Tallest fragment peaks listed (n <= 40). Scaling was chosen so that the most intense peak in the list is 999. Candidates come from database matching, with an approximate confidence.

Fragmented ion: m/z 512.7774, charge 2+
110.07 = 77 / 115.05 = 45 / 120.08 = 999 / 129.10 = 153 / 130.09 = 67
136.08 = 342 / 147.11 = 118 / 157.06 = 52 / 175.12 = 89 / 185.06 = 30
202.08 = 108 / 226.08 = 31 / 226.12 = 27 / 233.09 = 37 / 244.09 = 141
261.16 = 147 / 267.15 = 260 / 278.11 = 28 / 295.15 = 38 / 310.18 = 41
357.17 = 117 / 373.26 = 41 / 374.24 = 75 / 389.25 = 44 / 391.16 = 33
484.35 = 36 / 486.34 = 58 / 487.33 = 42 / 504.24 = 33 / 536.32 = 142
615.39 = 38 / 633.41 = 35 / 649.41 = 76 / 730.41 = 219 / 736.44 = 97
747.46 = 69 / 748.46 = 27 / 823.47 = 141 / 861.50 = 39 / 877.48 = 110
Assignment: FFDQIINK, 0.99
Mods: none
Molecular formula: C49H73N11O13
Share of listed intensity explained: 57%
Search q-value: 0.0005
Measured neutral mass: 1023.540 Da
Order not shown by the fragments: none
Explained peaks: immonium F (120.08) | a2 (267.15) | y6 (730.41) | y1-H2O (129.10) | y2 (261.16) | internal DQ (244.09) | y1 (147.11) | y7 (877.48) | y3 (374.24) | y1-NH3 (130.09) | y4 (487.33) | y5 (615.39) | b2 (295.15) | internal FDQ (391.16)

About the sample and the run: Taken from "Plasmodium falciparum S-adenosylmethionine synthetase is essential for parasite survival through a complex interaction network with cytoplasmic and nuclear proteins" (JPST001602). Sample conditions: organism: Plasmodium falciparum; strain: NF54; extract: streptavidin pull-down of biotinylated proteins; method: nanoLC-MS/MS Orbitrap Exploris 480 DDA positive mode. Proteolysis was carried out with trypsin. The technique used to fragment the peptides was HCD.